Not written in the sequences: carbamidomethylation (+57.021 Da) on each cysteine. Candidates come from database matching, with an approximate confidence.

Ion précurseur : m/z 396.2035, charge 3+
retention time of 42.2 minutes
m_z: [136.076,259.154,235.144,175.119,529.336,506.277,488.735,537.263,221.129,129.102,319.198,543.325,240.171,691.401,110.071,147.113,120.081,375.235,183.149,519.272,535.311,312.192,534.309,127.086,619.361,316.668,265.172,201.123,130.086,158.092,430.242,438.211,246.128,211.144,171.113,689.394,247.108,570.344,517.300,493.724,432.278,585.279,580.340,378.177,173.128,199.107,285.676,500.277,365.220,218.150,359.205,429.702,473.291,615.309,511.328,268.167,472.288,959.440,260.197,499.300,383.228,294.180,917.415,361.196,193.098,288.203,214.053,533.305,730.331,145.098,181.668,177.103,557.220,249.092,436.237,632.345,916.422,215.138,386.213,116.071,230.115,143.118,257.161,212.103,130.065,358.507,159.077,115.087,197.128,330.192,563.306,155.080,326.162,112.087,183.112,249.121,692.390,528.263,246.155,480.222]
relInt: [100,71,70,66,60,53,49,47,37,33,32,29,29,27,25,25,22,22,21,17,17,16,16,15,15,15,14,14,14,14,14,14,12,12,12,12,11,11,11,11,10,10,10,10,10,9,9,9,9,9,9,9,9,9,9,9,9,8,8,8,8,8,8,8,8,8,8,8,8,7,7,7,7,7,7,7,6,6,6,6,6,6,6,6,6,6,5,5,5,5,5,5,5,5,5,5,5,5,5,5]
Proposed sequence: IPTQDDWRR [0.99]
Molecular formula: C51H79N17O16 | Bonds covered: 6 of 8 | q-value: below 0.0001 | Source protein: Ribonucleoside-diphosphate reductase subunit alpha (nrdE, P9WH75) | Location: 571-579 | Species: Mycobacterium tuberculosis | Observed mass: 1185.589 Da
Identified fragments: 175.12 y1 | 517.30 y3 | 259.15 y3 2+ | 316.67 y4 2+ | 438.21 y6 2+ | 488.74 y7 2+ | 537.26 y8 2+ | 358.51 y8 3+ | 211.14 b2 | 312.19 b3 | 158.09 y1-NH3 | 500.28 y3-NH3 | 615.31 y4-NH3 | 730.33 y5-NH3 | 429.70 y6-NH3 2+ | 959.44 y7-NH3 | 480.22 y7-NH3 2+ | 294.18 b3-H2O | 183.15 a2 | 557.22 int. PTQDD | 112.09 immonium R-NH3

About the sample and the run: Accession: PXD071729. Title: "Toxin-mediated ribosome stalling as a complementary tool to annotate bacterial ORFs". The sample was taken from Mycobacterium tuberculosis H37Rv. Cleavage enzyme: trypsin. Run on Orbitrap Eclipse.